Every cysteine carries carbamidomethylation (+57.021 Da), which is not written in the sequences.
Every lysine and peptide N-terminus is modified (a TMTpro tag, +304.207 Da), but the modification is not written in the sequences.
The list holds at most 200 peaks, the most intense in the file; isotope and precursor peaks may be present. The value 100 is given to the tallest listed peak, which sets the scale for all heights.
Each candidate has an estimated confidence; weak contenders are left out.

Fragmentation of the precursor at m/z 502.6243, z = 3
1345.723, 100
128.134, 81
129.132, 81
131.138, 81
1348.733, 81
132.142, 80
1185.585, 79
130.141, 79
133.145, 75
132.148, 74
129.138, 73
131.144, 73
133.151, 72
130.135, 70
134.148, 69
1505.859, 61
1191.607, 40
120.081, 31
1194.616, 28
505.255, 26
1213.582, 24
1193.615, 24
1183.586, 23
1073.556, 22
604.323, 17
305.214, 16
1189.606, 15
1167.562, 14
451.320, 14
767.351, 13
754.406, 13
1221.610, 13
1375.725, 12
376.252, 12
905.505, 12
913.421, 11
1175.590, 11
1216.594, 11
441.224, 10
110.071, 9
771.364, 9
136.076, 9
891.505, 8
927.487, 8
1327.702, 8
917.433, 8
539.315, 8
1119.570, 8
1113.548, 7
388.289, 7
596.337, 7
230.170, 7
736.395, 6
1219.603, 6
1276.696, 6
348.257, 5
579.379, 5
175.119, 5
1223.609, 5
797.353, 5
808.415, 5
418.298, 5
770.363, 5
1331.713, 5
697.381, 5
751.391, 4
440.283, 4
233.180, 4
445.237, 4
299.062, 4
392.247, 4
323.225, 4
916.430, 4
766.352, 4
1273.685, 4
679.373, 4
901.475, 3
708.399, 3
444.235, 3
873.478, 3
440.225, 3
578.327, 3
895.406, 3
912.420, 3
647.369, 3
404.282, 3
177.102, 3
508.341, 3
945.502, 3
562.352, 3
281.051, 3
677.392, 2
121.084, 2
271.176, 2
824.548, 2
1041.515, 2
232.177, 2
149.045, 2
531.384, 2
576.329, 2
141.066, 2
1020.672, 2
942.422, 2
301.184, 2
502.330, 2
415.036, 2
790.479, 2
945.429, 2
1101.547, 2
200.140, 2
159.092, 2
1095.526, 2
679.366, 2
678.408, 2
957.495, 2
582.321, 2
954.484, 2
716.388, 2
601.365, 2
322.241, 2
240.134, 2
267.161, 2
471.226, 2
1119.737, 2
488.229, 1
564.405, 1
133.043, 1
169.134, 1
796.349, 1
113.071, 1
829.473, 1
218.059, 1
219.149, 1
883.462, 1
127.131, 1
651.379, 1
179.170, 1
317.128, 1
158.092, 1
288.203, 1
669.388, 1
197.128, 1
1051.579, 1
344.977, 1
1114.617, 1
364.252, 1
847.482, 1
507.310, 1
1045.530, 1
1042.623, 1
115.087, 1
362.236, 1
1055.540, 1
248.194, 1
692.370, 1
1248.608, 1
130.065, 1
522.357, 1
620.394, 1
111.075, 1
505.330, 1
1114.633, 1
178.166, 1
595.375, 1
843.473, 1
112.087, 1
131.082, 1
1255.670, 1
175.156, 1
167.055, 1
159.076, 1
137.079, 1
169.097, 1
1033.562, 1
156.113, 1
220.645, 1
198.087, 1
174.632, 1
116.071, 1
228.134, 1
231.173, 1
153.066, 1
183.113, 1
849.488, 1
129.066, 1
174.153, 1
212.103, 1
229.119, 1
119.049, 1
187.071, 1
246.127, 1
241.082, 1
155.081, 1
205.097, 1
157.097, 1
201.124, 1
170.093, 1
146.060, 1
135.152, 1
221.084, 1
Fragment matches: y1 (451.320), y2 (579.379), y3 (716.388), y4 (829.473), y6 (1114.617), b1 (392.247), b2 (578.327), b3 (677.392), b4 (790.479), b5 (927.487), b6 (1055.540), y2-NH3 (562.352), a1 (364.252), precursor (1505.859), imm W (159.092), tag ion (305.214), tag reporter (127.131), tag reporter (128.134), tag reporter (129.132), tag reporter (129.138), tag reporter (130.135), tag reporter (130.141), tag reporter (131.138), tag reporter (131.144), tag reporter (132.142), tag reporter (132.148), tag reporter (133.145), tag reporter (133.151), tag reporter (134.148), tag reporter (135.152)
Top candidate: SWVIDQK + a sodium ion in place of a proton (+21.982 Da) (site open) - 40%

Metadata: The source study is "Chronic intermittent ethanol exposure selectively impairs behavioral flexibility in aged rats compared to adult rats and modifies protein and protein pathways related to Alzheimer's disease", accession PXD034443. Sample species: Rattus norvegicus. The sample: material: hippocampus; time: aged (70 weeks old at start); tmt mix: ethanol gavage and water gavage rats; fraction: 10. Enzyme used for proteolysis: trypsin. Recorded on Q Exactive HF.